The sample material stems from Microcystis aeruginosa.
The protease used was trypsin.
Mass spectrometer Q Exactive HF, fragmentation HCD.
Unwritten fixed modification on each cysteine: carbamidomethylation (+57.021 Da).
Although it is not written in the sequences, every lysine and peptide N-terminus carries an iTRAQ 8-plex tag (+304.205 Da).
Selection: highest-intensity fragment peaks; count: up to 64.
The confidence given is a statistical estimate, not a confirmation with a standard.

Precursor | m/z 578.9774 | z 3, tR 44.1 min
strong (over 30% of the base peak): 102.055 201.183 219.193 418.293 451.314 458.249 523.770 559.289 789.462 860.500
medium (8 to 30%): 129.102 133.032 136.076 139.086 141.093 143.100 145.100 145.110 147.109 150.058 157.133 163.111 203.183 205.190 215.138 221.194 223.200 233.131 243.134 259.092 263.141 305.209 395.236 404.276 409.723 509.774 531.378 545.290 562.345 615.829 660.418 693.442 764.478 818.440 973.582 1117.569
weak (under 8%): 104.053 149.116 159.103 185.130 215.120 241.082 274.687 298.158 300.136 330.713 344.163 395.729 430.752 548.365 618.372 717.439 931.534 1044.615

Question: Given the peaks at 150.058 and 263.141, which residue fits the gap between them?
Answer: gap=113.083; residue=leucine or isoleucine (L/I); residue mass=113.084

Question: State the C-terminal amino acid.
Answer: Methionine (M)

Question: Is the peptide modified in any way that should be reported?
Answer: Negative.

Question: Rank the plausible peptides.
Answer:
1. RGDNAPMAIIELM, probability 0.99

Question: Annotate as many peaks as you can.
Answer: imm. E (102.055), imm. M (104.053), y1 (150.058), y2 (263.141), int(APM) (300.136), b5(2+) (409.723), b6(2+) (458.249), b7(2+) (523.770), b8(2+) (559.289), b9(2+) (615.829), b5 (818.440), b8 (1117.569)

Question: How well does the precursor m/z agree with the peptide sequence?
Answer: Calculated m/z 578.9776 implies an error of -0.4 ppm.

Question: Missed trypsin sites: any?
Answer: Number missed: 1, directly after R1.

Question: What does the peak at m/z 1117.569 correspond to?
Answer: The identity of the m/z 1117.569 peak is b8: the first 8 residues (RGDNAPMA), charge 1+.

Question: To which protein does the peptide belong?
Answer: Large ribosomal subunit protein bL17 (rplQ, B0JY37), residues 104 to 116.